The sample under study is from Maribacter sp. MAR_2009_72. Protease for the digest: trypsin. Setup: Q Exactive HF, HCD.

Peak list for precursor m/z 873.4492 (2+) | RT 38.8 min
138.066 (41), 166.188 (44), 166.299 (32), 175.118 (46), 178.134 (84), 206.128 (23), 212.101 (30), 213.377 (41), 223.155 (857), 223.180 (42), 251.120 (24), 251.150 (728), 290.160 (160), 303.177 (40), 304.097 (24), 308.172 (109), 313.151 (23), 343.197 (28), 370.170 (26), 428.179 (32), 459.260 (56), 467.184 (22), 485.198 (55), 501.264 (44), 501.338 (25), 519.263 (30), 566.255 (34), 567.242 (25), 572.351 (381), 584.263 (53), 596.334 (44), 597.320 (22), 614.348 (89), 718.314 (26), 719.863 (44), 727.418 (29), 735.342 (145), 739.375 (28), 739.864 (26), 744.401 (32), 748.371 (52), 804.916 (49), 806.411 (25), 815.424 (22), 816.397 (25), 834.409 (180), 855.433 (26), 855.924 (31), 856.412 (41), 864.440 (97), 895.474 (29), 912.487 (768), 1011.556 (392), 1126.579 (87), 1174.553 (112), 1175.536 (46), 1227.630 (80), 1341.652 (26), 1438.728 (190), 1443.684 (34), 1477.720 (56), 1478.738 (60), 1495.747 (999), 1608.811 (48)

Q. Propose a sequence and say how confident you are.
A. HIGPNTDVPAGDIGVGAR
Confidence: 0.99
Lower-ranked matches: none found

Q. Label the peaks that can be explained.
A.
y1 +R: 175.118
y3 +GA: 303.177
y5 +GV: 459.260
y6 +I: 572.351
y8 +GD: 744.401
y9 +A: 815.424
y10 +P: 912.487
y11 +V: 1011.556
y12 +D: 1126.579
y13 +T: 1227.630
y14 +N: 1341.652
y15 +P: 1438.728
y15(2+): 719.863
y16 +G: 1495.747
y16(2+): 748.371
y17 +I: 1608.811
y17(2+): 804.916
b2 +HI: 251.150
b3 +G: 308.172
b5 +PN: 519.263
b7 +TD: 735.342
b8 +V: 834.409
b12: 1174.553
y10-NH3: 895.474
y16-H2O: 1477.720
y16-NH3: 1478.738
y16-H2O(2+): 739.375
y16-NH3(2+): 739.864
b3-H2O: 290.160
b5-H2O: 501.264
b7-NH3: 718.314
b8-H2O: 816.397
a2: 223.155
a8: 806.411
p-H2O(2+): 864.440
internal-PN: 212.101
internal-PNT: 313.151
internal-GPNT: 370.170
internal-PNTD: 428.179

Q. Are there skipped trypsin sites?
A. No missed sites.

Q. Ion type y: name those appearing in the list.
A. y1, y3, y5, y6, y8, y9, y10, y11, y12, y13, y14, y15, y16 and y17.

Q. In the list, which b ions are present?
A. b2, b3, b5, b7, b8 and b12.

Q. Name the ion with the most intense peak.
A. m/z 1495.747 corresponds to y16, i.e. the last 16 residues (GPNTDVPAGDIGVGAR), charge 1+.